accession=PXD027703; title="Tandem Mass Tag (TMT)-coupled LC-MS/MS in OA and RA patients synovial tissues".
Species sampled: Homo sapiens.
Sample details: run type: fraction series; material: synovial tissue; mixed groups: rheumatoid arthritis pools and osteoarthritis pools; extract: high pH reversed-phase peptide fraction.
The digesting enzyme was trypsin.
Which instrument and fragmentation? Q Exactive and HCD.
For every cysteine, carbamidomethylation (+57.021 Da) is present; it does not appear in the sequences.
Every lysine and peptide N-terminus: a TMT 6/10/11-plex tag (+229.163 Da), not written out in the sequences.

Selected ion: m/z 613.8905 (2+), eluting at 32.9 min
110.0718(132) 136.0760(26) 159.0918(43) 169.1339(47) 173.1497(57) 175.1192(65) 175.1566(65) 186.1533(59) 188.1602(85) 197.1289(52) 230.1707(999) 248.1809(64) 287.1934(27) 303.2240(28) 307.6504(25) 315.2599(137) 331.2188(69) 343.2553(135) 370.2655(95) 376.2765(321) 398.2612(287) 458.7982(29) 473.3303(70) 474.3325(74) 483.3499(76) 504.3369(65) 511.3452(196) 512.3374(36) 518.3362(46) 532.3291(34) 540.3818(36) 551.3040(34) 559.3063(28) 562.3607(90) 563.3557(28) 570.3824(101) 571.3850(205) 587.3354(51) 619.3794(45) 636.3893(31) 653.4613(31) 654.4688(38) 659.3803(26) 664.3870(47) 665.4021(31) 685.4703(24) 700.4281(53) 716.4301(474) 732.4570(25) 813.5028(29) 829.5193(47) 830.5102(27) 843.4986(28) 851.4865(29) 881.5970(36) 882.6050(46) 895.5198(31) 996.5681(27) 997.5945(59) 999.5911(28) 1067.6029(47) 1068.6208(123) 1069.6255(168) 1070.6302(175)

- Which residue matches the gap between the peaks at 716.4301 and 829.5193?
  gap=113.0892; residue=leucine or isoleucine (L/I); residue mass=113.0841

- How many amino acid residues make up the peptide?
  Residues: 7.

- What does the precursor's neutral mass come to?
  First m/z − 1.00728, then × 2: 1225.766 Da.

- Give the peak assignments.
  {"imm. W": 159.0918, "whole tag": 230.1707, "a2": 370.2655, "y1": 376.2765, "b2": 398.2612, "a3": 483.3499, "b3": 511.3452, "y2": 562.3607, "y3": 619.3794, "y4": 716.4301, "y5": 829.5193}

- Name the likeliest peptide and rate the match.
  {"PALPGWK": "almost certain"}

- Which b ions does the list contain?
  b2 and b3.

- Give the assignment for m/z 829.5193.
  The ion observed at m/z 829.5193 is y5. It represents the last 5 residues (LPGWK), charge 1+.

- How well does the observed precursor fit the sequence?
  +6.2 ppm, based on a calculated m/z of 613.8867.